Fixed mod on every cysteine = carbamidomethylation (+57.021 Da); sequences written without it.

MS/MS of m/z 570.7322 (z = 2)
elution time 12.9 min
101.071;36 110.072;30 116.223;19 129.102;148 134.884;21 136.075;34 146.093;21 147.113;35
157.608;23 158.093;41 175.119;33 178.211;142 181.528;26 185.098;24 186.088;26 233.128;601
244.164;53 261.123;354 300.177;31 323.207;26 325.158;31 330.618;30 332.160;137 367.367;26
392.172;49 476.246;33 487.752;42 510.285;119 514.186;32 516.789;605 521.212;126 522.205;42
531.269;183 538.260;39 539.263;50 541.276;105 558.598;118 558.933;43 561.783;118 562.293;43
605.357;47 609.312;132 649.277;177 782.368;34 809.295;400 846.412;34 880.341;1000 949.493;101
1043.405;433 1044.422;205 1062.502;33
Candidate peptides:
- PYACQECGR | 0.99
Calculated monoisotopic mass: 1139.4488 Da; Mass error: +0.9 ppm; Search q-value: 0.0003; Order not fixed by the main ion series: C7-G8
Fragment annotation: 101.071 is Imm-Q | 136.075 is Imm-Y | 158.093 is y1-NH3 | 175.119 is y1 | 233.128 is a2 | 261.123 is b2 | 332.160 is b3 | 392.172 is y3 | 521.212 is y4 | 522.205 is y8 2+ | 649.277 is y5 | 809.295 is y6 | 880.341 is y7 | 1043.405 is y8 | 1044.422 is y8 isotope

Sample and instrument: Recorded for this sample: run type: standard; material: synthetic tryptic peptide pool. How were the spectra acquired? On Orbitrap Fusion ETD, using HCD. These are synthetic peptides, not a digest.